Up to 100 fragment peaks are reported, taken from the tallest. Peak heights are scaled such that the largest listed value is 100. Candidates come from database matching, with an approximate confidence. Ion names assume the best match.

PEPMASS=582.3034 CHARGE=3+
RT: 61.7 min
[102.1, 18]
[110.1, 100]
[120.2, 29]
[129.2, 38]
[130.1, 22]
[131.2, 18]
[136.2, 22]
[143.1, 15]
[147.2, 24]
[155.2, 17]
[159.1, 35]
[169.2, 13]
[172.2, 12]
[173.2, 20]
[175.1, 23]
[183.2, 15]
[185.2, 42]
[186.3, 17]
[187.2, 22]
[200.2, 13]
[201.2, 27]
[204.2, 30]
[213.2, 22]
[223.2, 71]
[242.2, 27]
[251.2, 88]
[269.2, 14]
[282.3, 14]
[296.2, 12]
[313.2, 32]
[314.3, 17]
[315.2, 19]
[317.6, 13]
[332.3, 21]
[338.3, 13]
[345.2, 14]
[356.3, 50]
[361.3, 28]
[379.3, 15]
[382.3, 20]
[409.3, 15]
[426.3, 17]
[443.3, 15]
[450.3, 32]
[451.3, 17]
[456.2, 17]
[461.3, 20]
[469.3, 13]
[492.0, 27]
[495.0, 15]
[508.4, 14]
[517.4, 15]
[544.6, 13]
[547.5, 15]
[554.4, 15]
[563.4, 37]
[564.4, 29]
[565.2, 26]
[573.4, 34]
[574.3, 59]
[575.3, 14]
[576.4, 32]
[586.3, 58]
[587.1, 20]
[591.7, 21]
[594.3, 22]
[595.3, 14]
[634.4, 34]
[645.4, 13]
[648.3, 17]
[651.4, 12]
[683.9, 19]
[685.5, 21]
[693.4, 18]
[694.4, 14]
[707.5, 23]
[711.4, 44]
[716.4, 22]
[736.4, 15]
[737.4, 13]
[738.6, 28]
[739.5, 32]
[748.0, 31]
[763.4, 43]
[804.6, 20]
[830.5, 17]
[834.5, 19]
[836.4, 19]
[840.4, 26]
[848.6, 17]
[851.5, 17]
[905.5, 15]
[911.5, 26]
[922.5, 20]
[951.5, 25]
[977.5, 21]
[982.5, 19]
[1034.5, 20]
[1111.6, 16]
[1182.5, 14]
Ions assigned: 110.1 imm H, 129.2 y1-H2O+, 147.2 y1+, 204.2 y2+, 223.2 a2+, 251.2 b2+, 282.3 b5++, 315.2 y3-NH3+, 332.3 y3+, 356.3 y6++, 379.3 b3+, 382.3 b7++, 450.3 b4+, 461.3 y4+, 492.0 y9++, 563.4 b5+, 574.3 y5+, 575.3 y5+ isotope, 576.4 prec-H2O+++, 586.3 b11++, 591.7 y11++, 634.4 b6+, 648.3 y12++, 683.9 y13++, 693.4 y6-H2O+, 707.5 b13++, 711.4 y6+, 748.0 y14++, 763.4 b7+, 804.6 y15++, 834.5 b8+, 840.4 y7+, 905.5 b9+, 911.5 y8+, 982.5 y9+, 1034.5 b10+, 1111.6 y10+, 1182.5 y11+
Best hit: HLQALAEAAEHLEQGK, probability 99%
Share of listed intensity explained: 50%; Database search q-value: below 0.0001; Measured neutral mass: 1743.888 Da

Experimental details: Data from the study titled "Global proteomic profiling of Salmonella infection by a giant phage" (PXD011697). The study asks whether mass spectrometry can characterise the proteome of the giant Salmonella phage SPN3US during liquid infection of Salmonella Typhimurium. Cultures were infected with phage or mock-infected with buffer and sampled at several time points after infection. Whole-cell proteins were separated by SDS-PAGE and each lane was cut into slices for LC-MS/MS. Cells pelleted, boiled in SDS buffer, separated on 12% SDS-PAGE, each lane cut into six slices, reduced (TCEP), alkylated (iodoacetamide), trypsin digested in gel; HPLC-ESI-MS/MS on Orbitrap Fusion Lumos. Recorded for this sample: organism: Salmonella enterica serovar Typhimurium; material: cells; medium: M9CA medium with glucose. The digesting enzyme was trypsin. MS/MS acquired on Orbitrap Fusion Lumos. Low-resolution MS/MS; allow 0.5 m/z on fragment masses.